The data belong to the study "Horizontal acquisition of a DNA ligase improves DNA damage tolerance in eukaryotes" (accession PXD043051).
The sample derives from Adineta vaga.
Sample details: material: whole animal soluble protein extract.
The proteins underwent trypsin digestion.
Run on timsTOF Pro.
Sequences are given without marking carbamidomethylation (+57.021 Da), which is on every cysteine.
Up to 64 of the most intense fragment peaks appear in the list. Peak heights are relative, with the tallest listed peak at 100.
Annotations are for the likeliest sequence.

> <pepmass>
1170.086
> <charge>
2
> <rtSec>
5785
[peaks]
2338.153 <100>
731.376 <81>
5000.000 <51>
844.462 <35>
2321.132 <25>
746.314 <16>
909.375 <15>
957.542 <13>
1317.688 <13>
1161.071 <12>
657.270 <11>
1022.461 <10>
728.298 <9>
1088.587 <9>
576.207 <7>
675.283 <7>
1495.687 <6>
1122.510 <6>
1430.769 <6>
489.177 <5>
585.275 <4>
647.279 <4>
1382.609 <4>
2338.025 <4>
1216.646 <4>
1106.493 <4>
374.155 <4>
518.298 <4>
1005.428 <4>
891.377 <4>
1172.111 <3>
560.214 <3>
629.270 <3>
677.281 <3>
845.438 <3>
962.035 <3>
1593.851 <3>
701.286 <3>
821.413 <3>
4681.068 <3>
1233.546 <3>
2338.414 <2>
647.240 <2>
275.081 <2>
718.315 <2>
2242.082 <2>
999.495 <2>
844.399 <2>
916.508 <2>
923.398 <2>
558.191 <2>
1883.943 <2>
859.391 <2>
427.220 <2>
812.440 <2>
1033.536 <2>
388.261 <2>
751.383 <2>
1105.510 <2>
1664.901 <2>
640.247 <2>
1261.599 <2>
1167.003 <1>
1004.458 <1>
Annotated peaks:
275.081 → b2
374.155 → b3
388.261 → y3
489.177 → b4
558.191 → b5-18
576.207 → b5
647.279 → a6
657.270 → b6-18
675.283 → b6
718.315 → a7
728.298 → b7-18
731.376 → y6
746.314 → b7
844.462 → y7
891.377 → b8-18
909.375 → b8
957.542 → y8
1004.458 → b9-18
1005.428 → b9-17
1022.461 → b9
1088.587 → y9
1105.510 → b10-18
1106.493 → b10-17
1161.071 → precursor-18^2
1216.646 → y10
1233.546 → b11-18
1317.688 → y11
1382.609 → b12
1430.769 → y12
1495.687 → b13
1593.851 → y13
Possible peptides:
1. CNVDSVAYLTQMILPDMLQK (99%)
Formula: C101H167N25O32S3; Calculated monoisotopic mass: 2338.1371 Da; Bonds covered: 14 of 19; Precursor neutral mass: 2338.157 Da; Residues the ladder does not order: C1-N2, P15-M17, L18-K20